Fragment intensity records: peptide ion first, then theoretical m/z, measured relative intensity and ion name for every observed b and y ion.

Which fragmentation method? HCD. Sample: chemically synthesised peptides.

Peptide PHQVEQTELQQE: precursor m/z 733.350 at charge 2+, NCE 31
mz:148.0604 ab:22 (y1)
mz:235.1190 ab:33 (b2)
mz:276.1190 ab:72 (y2)
mz:363.1775 ab:27 (b3)
mz:404.1776 ab:18 (y3)
mz:410.7010 ab:9 (b7++)
mz:462.2459 ab:31 (b4)
mz:475.2223 ab:44 (b8++)
mz:517.2617 ab:9 (y4)
mz:531.7643 ab:24 (b9++)
mz:591.2885 ab:34 (b5)
mz:595.7936 ab:24 (b10++)
mz:646.3043 ab:4 (y5)
mz:659.8229 ab:18 (b11++)
mz:719.3471 ab:42 (b6)
mz:747.3519 ab:5 (y6)
mz:820.3948 ab:23 (b7)
mz:949.4374 ab:100 (b8)
mz:1062.5215 ab:82 (b9)
mz:1190.5801 ab:67 (b10)

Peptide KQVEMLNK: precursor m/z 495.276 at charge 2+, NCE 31
mz:147.1128 ab:91 (y1)
mz:243.1396 ab:9 (b4++)
mz:257.1608 ab:9 (b2)
mz:261.1557 ab:62 (y2)
mz:356.2292 ab:12 (b3)
mz:374.2398 ab:16 (y3)
mz:422.2233 ab:9 (b7++)
mz:505.2803 ab:34 (y4)
mz:616.3123 ab:28 (b5)
mz:634.3229 ab:41 (y5)
mz:729.3964 ab:25 (b6)
mz:733.3913 ab:100 (y6)
mz:843.4393 ab:25 (b7)
mz:861.4499 ab:62 (y7)

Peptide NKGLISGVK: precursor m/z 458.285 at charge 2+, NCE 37
mz:147.1128 ab:49 (y1)
mz:243.1452 ab:10 (b2)
mz:246.1812 ab:11 (y2)
mz:300.1666 ab:6 (b3)
mz:303.2027 ab:19 (y3)
mz:337.2158 ab:2 (y7++)
mz:390.2347 ab:44 (y4)
mz:401.2633 ab:12 (y8++)
mz:413.2507 ab:4 (b4)
mz:503.3188 ab:20 (y5)
mz:616.4028 ab:22 (y6)
mz:670.3882 ab:3 (b7)
mz:673.4243 ab:100 (y7)
mz:801.5193 ab:6 (y8)

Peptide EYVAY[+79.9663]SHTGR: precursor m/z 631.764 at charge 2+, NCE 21
mz:175.1190 ab:2 (y1)
mz:232.1404 ab:8 (y2)
mz:293.1132 ab:57 (b2)
mz:333.1881 ab:13 (y3)
mz:392.1816 ab:30 (b3)
mz:400.6580 ab:2 (y6++)
mz:436.1765 ab:31 (y7++)
mz:463.2187 ab:9 (b4)
mz:470.2470 ab:9 (y4)
mz:485.7108 ab:82 (y8++)
mz:557.2791 ab:29 (y5)
mz:567.2424 ab:15 (y9++)
mz:706.2484 ab:9 (b5)
mz:793.2804 ab:2 (b6)
mz:800.3087 ab:39 (y6)
mz:871.3458 ab:100 (y7)
mz:930.3394 ab:4 (b7)
mz:970.4142 ab:42 (y8)
mz:1031.3870 ab:4 (b8)

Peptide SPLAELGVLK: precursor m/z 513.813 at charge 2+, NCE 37
mz:147.1128 ab:28 (y1)
mz:185.0921 ab:70 (b2)
mz:260.1969 ab:45 (y2)
mz:298.1761 ab:23 (b3)
mz:359.2653 ab:9 (y3)
mz:369.2133 ab:9 (b4)
mz:416.2867 ab:31 (y4)
mz:498.2558 ab:5 (b5)
mz:529.3708 ab:33 (y5)
mz:611.3399 ab:1 (b6)
mz:658.4134 ab:28 (y6)
mz:668.3614 ab:3 (b7)
mz:729.4505 ab:100 (y7)
mz:767.4298 ab:1 (b8)
mz:842.5346 ab:54 (y8)
mz:939.5873 ab:3 (y9)

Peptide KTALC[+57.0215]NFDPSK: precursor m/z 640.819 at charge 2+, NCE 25
mz:147.1128 ab:8 (y1)
mz:230.1499 ab:5 (b2)
mz:234.1448 ab:6 (y2)
mz:301.1870 ab:3 (b3)
mz:331.1976 ab:100 (y3)
mz:414.2711 ab:4 (b4)
mz:446.2245 ab:4 (y4)
mz:574.3018 ab:2 (b5)
mz:576.7713 ab:2 (y10++)
mz:593.2930 ab:2 (y5)
mz:688.3447 ab:1 (b6)
mz:707.3359 ab:5 (y6)
mz:835.4131 ab:3 (b7)
mz:867.3665 ab:13 (y7)
mz:950.4400 ab:88 (b8)
mz:980.4506 ab:8 (y8)
mz:1047.4928 ab:1 (b9)
mz:1051.4877 ab:21 (y9)
mz:1134.5248 ab:10 (b10)
mz:1152.5354 ab:28 (y10)

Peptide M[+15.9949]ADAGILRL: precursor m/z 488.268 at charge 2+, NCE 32
mz:132.1019 ab:29 (y1)
mz:219.0798 ab:44 (b2)
mz:288.2030 ab:16 (y2)
mz:334.1067 ab:25 (b3)
mz:401.2871 ab:34 (y3)
mz:405.1439 ab:6 (b4)
mz:514.3712 ab:16 (y4)
mz:571.3926 ab:72 (y5)
mz:642.4297 ab:77 (y6)
mz:757.4567 ab:100 (y7)
mz:828.4938 ab:36 (y8)

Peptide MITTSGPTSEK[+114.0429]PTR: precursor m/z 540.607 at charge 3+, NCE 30
mz:175.1190 ab:5 (y1)
mz:187.1133 ab:4 (y3++)
mz:245.1318 ab:57 (b2)
mz:276.1666 ab:4 (y2)
mz:308.1823 ab:7 (y4++)
mz:346.1795 ab:9 (b3)
mz:372.7036 ab:2 (y5++)
mz:373.2194 ab:88 (y3)
mz:416.2196 ab:7 (y6++)
mz:447.2272 ab:3 (b4)
mz:515.2698 ab:83 (y8++)
mz:543.7805 ab:65 (y9++)
mz:587.2966 ab:98 (y10++)
mz:591.2807 ab:3 (b6)
mz:615.3573 ab:46 (y4)
mz:637.8204 ab:44 (y11++)
mz:688.3334 ab:100 (b7)
mz:744.3999 ab:36 (y5)
mz:744.8863 ab:13 (y13++)
mz:831.4319 ab:55 (y6)
mz:932.4796 ab:24 (y7)
mz:1029.5323 ab:40 (y8)
mz:1086.5538 ab:29 (y9)
mz:1173.5858 ab:38 (y10)
mz:1274.6335 ab:3 (y11)

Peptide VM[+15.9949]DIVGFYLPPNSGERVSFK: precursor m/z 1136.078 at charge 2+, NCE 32
mz:247.1111 ab:7 (b2)
mz:362.1380 ab:23 (b3)
mz:475.2221 ab:19 (b4)
mz:574.2905 ab:3 (b5)
mz:609.3173 ab:5 (y11++)
mz:636.3828 ab:3 (y5)
mz:778.3804 ab:6 (b7)
mz:941.4437 ab:5 (b8)
mz:1023.5218 ab:3 (y9)
mz:1054.5278 ab:4 (b9)
mz:1120.5746 ab:10 (y10)
mz:1217.6273 ab:100 (y11)
mz:1330.7114 ab:13 (y12)
mz:1493.7747 ab:12 (y13)
mz:1640.8431 ab:4 (y14)
mz:1697.8646 ab:17 (y15)
mz:1796.9330 ab:5 (y16)